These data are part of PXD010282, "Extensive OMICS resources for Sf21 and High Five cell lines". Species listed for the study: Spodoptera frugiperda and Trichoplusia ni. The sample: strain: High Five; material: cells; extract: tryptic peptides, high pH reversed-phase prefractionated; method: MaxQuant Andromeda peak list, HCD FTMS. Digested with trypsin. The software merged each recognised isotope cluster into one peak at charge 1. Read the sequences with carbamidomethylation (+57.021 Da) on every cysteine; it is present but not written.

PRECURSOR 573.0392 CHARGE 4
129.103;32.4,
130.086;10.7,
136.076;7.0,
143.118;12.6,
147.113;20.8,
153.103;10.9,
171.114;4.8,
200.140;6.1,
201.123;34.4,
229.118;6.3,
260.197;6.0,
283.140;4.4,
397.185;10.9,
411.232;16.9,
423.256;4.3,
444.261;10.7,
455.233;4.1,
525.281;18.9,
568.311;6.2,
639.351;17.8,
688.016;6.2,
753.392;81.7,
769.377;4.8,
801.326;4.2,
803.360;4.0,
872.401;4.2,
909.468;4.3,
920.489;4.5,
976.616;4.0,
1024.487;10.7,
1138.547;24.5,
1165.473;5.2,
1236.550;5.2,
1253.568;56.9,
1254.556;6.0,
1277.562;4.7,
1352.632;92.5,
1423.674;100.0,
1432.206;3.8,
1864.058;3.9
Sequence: DLKPGGANIAVDNDNKDEYIK
How sure: 99%
Formula: C98H157N27O36
Precursor error: -0.3 ppm
Neutral mass: 2288.128 Da
Ions assigned: 147.113 is y1, 260.197 is y2, 423.256 is y3, 909.468 is y7, 455.233 is y7++, 1024.487 is y8, 1138.547 is y9, 1253.568 is y10, 1352.632 is y11, 1423.674 is y12, 229.118 is b2, 568.311 is b6, 639.351 is b7, 753.392 is b8, 129.103 is y1-H2O, 130.086 is y1-NH3, 1236.550 is y10-NH3, 920.489 is b10-NH3, 201.123 is a2, 143.118 is int AV-CO, 171.114 is int AV, 283.140 is int PGGA, 397.185 is int PGGAN, 136.076 is Y immonium